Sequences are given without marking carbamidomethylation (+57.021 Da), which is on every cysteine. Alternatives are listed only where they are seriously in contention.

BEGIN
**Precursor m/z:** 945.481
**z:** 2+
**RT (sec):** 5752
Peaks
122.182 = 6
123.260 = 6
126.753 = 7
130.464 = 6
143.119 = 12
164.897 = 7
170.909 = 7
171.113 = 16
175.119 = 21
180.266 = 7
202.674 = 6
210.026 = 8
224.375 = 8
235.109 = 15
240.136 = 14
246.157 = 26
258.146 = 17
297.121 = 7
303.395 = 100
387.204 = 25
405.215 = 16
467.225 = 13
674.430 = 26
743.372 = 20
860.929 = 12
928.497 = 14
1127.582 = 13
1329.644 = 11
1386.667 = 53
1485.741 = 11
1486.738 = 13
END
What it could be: {"AVSFVGSDQAGKYIYER": "almost certain, 99%"}
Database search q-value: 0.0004
Fragment ions:
| m/z | ion |
|---|---|
| 1386.667 | y12 |
| 387.204 | b4-H2O |
| 175.119 | y1 |
| 743.372 | y5 |
| 258.146 | b3 |
| 171.113 | b2 |
| 405.215 | b4 |
| 235.109 | int(SF) |
| 928.497 | y7 |
| 240.136 | b3-H2O |
| 1127.582 | y9 |
| 467.225 | y3 |
| 1486.738 | y13 13C |
| 143.119 | a2 |
| 1329.644 | y11 |
| 1485.741 | y13 |

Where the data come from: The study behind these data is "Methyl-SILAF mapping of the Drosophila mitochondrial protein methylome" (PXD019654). Source species: Drosophila melanogaster. Enzyme used for proteolysis: trypsin. Ion dissociation was performed by HCD.